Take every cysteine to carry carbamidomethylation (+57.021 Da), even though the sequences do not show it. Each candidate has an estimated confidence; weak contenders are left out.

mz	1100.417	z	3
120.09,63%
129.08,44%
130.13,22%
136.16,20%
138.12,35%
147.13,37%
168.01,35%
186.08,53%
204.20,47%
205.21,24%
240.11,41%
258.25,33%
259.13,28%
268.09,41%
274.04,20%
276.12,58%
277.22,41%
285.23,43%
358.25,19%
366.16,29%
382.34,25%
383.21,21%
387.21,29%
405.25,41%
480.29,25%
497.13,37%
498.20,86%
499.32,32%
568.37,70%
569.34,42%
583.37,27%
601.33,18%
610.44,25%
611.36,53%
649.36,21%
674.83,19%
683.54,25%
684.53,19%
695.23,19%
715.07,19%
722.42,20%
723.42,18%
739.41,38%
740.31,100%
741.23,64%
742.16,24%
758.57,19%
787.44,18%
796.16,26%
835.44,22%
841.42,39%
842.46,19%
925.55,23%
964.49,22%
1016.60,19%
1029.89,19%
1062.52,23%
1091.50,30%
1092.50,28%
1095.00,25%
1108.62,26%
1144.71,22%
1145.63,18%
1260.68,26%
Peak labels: none made
ID: none found

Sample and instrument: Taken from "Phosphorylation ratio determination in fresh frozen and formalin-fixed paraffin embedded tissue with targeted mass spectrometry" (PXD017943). Source species: Homo sapiens. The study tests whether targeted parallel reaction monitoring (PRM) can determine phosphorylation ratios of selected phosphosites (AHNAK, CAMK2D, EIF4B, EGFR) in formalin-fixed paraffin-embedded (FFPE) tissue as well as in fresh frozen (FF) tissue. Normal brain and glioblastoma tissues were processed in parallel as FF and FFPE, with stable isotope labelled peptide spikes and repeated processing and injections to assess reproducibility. Experimental condition: material: fresh frozen brain tissue; clinical group: glioblastoma multiforme. The mass spectrometer used for acquisition was Orbitrap Fusion Lumos. Fragment tolerance: 0.5 m/z.